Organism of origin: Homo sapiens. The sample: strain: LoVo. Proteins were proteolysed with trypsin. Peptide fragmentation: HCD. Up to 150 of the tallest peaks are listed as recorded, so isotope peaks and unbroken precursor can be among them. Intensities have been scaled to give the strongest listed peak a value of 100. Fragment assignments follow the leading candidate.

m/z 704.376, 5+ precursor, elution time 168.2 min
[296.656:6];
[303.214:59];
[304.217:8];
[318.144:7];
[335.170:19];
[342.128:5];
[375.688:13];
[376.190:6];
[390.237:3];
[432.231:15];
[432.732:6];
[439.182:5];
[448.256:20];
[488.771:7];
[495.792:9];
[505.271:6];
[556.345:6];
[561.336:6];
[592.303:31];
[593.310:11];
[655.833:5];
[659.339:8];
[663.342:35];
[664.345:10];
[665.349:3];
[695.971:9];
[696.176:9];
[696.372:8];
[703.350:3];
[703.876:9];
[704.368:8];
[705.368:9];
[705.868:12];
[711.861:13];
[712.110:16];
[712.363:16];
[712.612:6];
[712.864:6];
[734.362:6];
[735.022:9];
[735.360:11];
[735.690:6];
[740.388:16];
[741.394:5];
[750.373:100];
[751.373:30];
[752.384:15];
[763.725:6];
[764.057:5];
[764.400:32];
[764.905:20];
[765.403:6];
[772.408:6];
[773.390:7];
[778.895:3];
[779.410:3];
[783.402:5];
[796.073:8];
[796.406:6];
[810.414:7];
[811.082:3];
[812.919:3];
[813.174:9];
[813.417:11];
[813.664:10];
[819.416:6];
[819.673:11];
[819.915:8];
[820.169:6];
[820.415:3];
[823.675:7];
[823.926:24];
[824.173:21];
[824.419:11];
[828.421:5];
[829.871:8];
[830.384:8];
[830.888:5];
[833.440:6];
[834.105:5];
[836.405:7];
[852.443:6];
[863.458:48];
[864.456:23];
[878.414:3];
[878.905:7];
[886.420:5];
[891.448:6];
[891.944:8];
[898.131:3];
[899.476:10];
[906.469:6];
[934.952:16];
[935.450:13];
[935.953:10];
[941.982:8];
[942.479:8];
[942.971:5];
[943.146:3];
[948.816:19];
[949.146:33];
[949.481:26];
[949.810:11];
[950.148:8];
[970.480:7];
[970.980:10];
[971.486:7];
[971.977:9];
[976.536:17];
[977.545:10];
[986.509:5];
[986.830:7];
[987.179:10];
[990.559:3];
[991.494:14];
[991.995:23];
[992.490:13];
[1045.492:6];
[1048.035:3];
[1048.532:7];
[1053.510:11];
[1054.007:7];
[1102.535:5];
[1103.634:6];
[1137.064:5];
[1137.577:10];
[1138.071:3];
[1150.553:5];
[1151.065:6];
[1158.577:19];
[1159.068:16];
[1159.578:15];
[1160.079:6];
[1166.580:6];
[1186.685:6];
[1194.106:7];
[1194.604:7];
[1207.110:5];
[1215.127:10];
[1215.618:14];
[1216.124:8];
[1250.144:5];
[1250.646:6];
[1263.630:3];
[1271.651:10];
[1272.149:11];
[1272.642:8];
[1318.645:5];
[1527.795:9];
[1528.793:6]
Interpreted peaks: [(303.214, "y2 +KR"), (505.271, "y4 +SD"), (592.303, "y5 +S"), (296.656, "y5²⁺"), (663.342, "y6 +A"), (750.373, "y7 +S"), (375.688, "y7²⁺"), (863.458, "y8 +I"), (432.231, "y8²⁺"), (976.536, "y9 +I"), (488.771, "y9²⁺"), (1186.685, "y11 +PI"), (1527.795, "y14 +PDE"), (764.400, "y14²⁺"), (906.469, "y16²⁺ +FH"), (941.982, "y17²⁺ +A"), (948.816, "y27³⁺"), (986.509, "y28³⁺ +L"), (561.336, "b4"), (1166.580, "b21²⁺"), (1215.127, "b22²⁺ +P"), (810.414, "b22³⁺"), (1271.651, "b23²⁺ +I"), (823.926, "y15-H2O²⁺"), (704.368, "precursor⁵⁺"), (342.128, "int(PDE)"), (439.182, "int(PDEP)"), (665.349, "int(PDEPII)"), (304.217, "y2 13C"), (376.190, "y7²⁺ 13C"), (432.732, "y8²⁺ 13C"), (593.310, "y5 13C"), (664.345, "y6 13C"), (751.373, "y7 13C"), (752.384, "y7 13C2"), (764.905, "y14²⁺ 13C"), (765.403, "y14²⁺ 13C2"), (864.456, "y8 13C"), (942.479, "y17²⁺ 13C"), (949.146, "y27³⁺ 13C"), (949.481, "y27³⁺ 13C2"), (949.810, "y27³⁺ 13C3"), (977.545, "y9 13C"), (1215.618, "b22²⁺ 13C"), (1216.124, "b22²⁺ 13C2"), (1272.149, "b23²⁺ 13C"), (1272.642, "b23²⁺ 13C2"), (1528.793, "y14 13C")]
Hits: {"(+43.01)-ILYKLPGHAGSINEVAFHPDEPIIISASSDKR": "85%"}
Molecular formula: C158H249N43O48
Theoretical neutral mass: 3516.8365 Da
Matched intensity: 49%
Source protein: U5 small nuclear ribonucleoprotein 40 kDa protein (SNRNP40, Q96DI7)
Order not fixed by the main ion series: I1-K4, P6-V15, F17-H18, P19-E21, S29-D30, K31-R32